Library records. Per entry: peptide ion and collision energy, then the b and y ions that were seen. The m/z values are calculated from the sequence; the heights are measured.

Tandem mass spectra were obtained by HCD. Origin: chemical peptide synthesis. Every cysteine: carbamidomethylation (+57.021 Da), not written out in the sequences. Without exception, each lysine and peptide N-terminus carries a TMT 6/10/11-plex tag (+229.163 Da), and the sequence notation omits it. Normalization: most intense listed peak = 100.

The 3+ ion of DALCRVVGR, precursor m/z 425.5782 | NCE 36
175.119	45	y1
215.642	2	y4++
232.140	27	y2
293.693	6	y5++
331.209	47	y3
345.197	37	b1
373.708	6	y6++
416.234	87	b2
423.229	37	b5++
430.277	56	y4
465.769	100	y8++
472.763	11	b6++
522.297	13	b7++
529.318	63	b3
550.808	16	b8++
689.349	10	b4
746.409	1	y6
859.493	1	y7

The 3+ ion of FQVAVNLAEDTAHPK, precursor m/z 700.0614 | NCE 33
305.697	12	y3++
341.216	1	y4++
376.276	12	y1
377.239	3	b1
391.740	3	y5++
449.253	3	y6++
473.328	100	y2
505.297	7	b2
604.366	11	b3
610.387	10	y3
675.403	19	b4
681.424	5	y4
774.471	19	b5
782.472	4	y5
813.428	4	b13++
888.514	24	b6
897.499	4	y6
1001.598	8	b7
1026.542	5	y7
1072.635	8	b8
1097.579	6	y8
1201.678	3	b9
1316.705	4	b10
1417.752	2	b11
1488.790	4	b12

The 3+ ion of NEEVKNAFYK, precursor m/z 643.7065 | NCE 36
344.213	39	b1
376.276	100	y1
473.256	47	b2
529.816	33	b5++
539.339	82	y2
586.837	62	b6++
602.298	75	b3
614.876	37	y6++
622.356	92	b7++
664.411	34	y7++
686.407	68	y3
695.890	40	b8++
701.367	36	b4
728.932	28	y8++
757.445	40	y4
777.422	35	b9++
793.453	28	y9++
871.488	56	y5
1172.668	19	b6

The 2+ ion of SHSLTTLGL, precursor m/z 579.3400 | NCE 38
132.102	16	y1
189.123	34	y2
302.207	11	y3
317.202	11	b1
327.692	87	b4++
378.216	71	b5++
428.740	39	b6++
454.261	55	b2
485.282	5	b7++
513.793	5	b8++
541.293	100	b3
654.377	68	b4
755.425	32	b5
856.473	24	b6
969.557	3	b7
1026.578	5	b8

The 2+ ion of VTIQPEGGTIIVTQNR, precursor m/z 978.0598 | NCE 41
175.119	22	y1
289.162	6	y2
329.239	77	b1
417.220	7	y3
430.286	100	b2
518.268	12	y4
543.370	39	b3
617.337	8	y5
671.429	46	b4
730.421	7	y6
843.505	4	y7
897.524	4	b6
944.552	1	y8
954.546	2	b7
1001.574	2	y9
1011.567	2	b8
1058.595	14	y10
1112.615	5	b9
1187.638	3	y11
1225.699	2	b10
1284.691	20	y12
1412.749	3	y13
1525.833	2	y14
1626.881	2	y15

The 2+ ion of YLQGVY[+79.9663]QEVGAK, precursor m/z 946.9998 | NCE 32
376.276	78	y1
393.234	93	b1
447.313	26	y2
504.334	99	y3
506.318	77	b2
603.403	46	y4
634.376	100	b3
691.398	31	b4
732.445	20	y5
790.466	40	b5
860.504	19	y6
1033.496	16	b6
1103.534	31	y7
1161.554	10	b7
1202.602	9	y8
1259.623	51	y9
1290.597	23	b8
1389.665	22	b9
1446.687	10	b10
1500.766	20	y11
1517.724	11	b11